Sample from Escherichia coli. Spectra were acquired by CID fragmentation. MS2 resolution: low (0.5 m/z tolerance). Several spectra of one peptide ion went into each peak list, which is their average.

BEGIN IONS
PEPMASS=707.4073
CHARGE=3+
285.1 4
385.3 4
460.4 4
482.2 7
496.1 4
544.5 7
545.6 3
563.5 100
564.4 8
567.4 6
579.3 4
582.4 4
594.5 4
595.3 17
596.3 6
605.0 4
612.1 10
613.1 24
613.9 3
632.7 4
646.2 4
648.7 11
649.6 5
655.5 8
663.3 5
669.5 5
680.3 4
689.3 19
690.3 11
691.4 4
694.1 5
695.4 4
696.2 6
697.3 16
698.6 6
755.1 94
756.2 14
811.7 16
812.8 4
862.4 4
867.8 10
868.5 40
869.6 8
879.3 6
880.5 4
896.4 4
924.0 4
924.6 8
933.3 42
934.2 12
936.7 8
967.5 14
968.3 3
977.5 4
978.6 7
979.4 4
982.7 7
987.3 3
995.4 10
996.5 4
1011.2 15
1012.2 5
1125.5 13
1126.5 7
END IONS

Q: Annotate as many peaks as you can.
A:
| m/z | ion |
|---|---|
| 1125.5 | y(10) |
| 563.5 | y(10)(2+) |
| 613.1 | y(11)(2+) +V |
| 648.7 | y(12)(2+) +A |
| 755.1 | y(14)(2+) +VN |
| 811.7 | y(15)(2+) +L |
| 868.5 | y(16)(2+) +N |
| 933.3 | y(17)(2+) +E |
| 1011.2 | y(19)(2+) +GV |
| 612.1 | b(6) |
| 896.4 | b(9) +VNA |
| 995.4 | b(10) +V |
| 595.3 | b(6)-17 |
| 879.3 | b(9)-17 |
| 596.3 | b(6)-17+i |
| 996.5 | b(10)+i |
| 1126.5 | y(10)+i |

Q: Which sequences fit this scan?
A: VGVENLVNAVPQLKDIANVK
Confidence: very strong, 99%

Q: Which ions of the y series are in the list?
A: y10, y11, y12, y14, y15, y16, y17 and y19.

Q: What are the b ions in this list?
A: b6, b9 and b10.